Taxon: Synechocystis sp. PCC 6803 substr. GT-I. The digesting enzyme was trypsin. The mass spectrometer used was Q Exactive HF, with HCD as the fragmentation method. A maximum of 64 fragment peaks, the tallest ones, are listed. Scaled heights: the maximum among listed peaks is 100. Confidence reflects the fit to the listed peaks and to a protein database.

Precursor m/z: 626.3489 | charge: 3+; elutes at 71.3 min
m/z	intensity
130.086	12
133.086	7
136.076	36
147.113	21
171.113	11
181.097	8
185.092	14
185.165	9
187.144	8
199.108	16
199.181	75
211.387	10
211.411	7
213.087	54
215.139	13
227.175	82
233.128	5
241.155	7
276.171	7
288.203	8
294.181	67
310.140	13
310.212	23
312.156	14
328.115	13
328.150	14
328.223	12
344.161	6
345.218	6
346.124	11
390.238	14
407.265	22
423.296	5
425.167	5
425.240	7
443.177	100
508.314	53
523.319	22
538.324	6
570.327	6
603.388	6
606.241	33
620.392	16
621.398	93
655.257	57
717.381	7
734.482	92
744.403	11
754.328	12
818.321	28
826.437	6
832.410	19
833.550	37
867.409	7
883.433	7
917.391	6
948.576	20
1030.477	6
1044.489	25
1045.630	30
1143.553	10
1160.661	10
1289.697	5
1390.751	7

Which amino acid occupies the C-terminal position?
That is lysine (K).

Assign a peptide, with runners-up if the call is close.
ILYPTEDPDVLLTIFK, 0.99

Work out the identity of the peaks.
| m/z | ion |
|---|---|
| 443.177 | int. PTED |
| 621.398 | y5 |
| 734.482 | y6 |
| 227.175 | b2 |
| 199.181 | a2 |
| 294.181 | y2 |
| 655.257 | int. PTEDPD |
| 213.087 | int. DP |
| 508.314 | y4 |
| 833.550 | y7 |
| 136.076 | imm Y |
| 1045.630 | y9 |
| 1044.489 | b9 |
| 310.212 | int. LLT-H2O |
| 523.319 | y9++ |
| 407.265 | y3 |
| 147.113 | y1 |
| 948.576 | y8 |
| 832.410 | b7 |
| 199.108 | int. PT |
| 390.238 | b3 |
| 312.156 | int. PDV |
| 328.150 | int. PTE |
| 185.092 | int. DP-CO |
| 215.139 | int. LT |
| 310.140 | int. PTE-H2O |
| 328.115 | int. DPD |
| 130.086 | y1-NH3 |
| 328.223 | int. LLT |
| 744.403 | y13++ |
| 171.113 | int. PT-CO |
| 346.124 | int. TED |
| 1143.553 | b10 |
| 1160.661 | y10 |
| 187.144 | int. LT-CO |
| 181.097 | int. PT-H2O |
| 717.381 | b6 |
| 276.171 | y2-H2O |
| 1390.751 | y12 |
| 425.240 | int. PDVL |
| 603.388 | y5-H2O |
| 538.324 | int. PDVLL |
| 570.327 | b5-H2O |
| 1289.697 | y11 |

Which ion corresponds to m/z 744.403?
The ion y13++ accounts for m/z 744.403: the last 13 residues (PTEDPDVLLTIFK), charge 2+.

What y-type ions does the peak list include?
y1, y2, y3, y4, y5, y6, y7, y8, y9, y10, y11, y12 and y13.

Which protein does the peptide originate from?
Phosphoribosylaminoimidazole-succinocarboxamide synthase (purC, P73471), residues 27 to 42.

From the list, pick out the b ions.
b2, b3, b6, b7, b9 and b10.